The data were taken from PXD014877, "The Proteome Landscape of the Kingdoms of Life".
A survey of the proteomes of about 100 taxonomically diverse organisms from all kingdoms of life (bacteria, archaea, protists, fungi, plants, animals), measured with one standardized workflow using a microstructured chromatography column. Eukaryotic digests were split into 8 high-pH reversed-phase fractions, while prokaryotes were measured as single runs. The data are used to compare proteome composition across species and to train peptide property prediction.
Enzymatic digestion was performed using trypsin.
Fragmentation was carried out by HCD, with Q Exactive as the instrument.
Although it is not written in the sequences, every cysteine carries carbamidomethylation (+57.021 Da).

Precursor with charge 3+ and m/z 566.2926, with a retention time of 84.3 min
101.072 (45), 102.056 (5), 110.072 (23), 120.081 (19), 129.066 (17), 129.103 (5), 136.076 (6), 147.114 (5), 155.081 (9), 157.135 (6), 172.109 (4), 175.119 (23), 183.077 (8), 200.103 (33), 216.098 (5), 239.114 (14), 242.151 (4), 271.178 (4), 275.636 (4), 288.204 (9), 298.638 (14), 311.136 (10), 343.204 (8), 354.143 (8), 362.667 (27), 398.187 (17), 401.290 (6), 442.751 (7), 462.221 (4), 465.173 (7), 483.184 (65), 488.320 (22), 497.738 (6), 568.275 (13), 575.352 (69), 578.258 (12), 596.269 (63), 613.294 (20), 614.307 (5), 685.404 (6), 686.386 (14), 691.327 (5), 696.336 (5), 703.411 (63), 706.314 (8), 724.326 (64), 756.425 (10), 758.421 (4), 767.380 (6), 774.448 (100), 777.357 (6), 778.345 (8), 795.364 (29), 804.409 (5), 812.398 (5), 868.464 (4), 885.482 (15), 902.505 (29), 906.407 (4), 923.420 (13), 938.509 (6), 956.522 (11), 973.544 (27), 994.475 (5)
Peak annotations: 175.119 is y1, 288.204 is y2, 401.290 is y3, 488.320 is y4, 575.352 is y5, 703.411 is y6, 774.448 is y7, 902.505 is y8, 973.544 is y9, 239.114 is b2, 354.143 is b3, 483.184 is b4, 596.269 is b5, 298.638 is b5^2, 724.326 is b6, 362.667 is b6^2, 795.364 is b7, 398.187 is b7^2, 923.420 is b8, 497.738 is b9^2, 271.178 is y2-17, 685.404 is y6-18, 686.386 is y6-17, 343.204 is y6-18^2, 885.482 is y8-17, 442.751 is y8-18^2, 956.522 is y9-17, 465.173 is b4-18, 578.258 is b5-18, 706.314 is b6-18, 777.357 is b7-18, 778.345 is b7-17, 696.336 is b13-18^2, 568.275 is a5, 172.109 is int. QA-28, 200.103 is int. QA, 216.098 is int. QS, 242.151 is int. LQ, 101.072 is immonium Q, 102.056 is immonium E, 110.072 is immonium H
Possible identities: {"HTDELQAQAQSSLLR": 0.99}
Molecular formula: C70H117N23O26
Error: +1.2 ppm
Matched intensity: 84%
Bond coverage: 13 of 14
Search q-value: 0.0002
Neutral mass: 1695.856 Da
Stretches of unproven order: H1-T2